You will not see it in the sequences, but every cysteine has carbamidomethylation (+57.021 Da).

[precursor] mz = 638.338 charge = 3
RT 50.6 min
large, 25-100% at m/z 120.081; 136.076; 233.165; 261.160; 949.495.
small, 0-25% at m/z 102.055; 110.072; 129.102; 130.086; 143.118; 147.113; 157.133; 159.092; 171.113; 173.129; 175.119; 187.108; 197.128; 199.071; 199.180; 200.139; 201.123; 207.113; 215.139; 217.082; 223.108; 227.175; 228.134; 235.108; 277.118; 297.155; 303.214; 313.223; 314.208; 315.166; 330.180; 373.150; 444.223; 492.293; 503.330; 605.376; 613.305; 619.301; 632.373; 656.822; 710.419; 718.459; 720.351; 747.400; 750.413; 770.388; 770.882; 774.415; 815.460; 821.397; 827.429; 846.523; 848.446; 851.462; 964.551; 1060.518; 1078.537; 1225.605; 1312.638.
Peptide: not identified
Precursor neutral mass: 1911.992 Da

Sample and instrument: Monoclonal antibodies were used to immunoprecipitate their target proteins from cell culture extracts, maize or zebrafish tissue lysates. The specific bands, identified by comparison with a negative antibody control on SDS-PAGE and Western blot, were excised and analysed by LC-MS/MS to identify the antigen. Experimental condition: material: SDS-PAGE gel band of immunoprecipitate; treatment: immunoprecipitation with monoclonal antibody; extract: antibody pull-down, in-gel digest. Peptides were generated by digestion with trypsin. The method of fragmentation was HCD.